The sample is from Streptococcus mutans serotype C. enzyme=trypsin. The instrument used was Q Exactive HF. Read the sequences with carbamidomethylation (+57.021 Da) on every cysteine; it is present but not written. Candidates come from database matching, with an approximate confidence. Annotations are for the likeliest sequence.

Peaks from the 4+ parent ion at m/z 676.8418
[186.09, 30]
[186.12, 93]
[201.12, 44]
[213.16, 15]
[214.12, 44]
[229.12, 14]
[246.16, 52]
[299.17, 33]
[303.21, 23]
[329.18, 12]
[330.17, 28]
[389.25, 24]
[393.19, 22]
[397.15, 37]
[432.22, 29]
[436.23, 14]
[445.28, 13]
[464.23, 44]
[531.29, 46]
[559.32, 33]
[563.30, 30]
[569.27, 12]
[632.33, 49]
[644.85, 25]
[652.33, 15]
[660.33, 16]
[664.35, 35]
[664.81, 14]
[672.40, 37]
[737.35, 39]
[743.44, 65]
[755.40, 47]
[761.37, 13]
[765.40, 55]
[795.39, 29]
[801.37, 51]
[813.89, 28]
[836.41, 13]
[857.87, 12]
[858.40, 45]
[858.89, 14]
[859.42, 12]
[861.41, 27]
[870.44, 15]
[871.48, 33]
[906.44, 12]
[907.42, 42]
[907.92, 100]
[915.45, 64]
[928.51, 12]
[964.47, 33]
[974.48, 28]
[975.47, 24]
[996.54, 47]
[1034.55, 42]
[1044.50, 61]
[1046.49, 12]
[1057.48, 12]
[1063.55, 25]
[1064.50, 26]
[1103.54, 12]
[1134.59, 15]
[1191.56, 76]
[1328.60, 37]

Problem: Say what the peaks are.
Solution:
internal-NAL	299.17
internal-TEV	330.17
y3	432.22
internal-ANLH	436.23
y4	531.29
b11++	632.33
y5	660.33
y11++	664.81
y6	761.37
y14++	813.89
y15++	870.44
y8	915.45
y9	1044.50
y10	1191.56
y11	1328.60

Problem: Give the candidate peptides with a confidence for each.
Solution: FKNYINNALANLHFEGPTEVQER (prob. 0.99)

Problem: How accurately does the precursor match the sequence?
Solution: Using the theoretical m/z of 676.8424, one obtains an error of -0.9 ppm.

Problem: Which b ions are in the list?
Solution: b11.

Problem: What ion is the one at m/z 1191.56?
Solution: The signal at m/z 1191.56 corresponds to y10, namely the last 10 residues (FEGPTEVQER), charge 1+.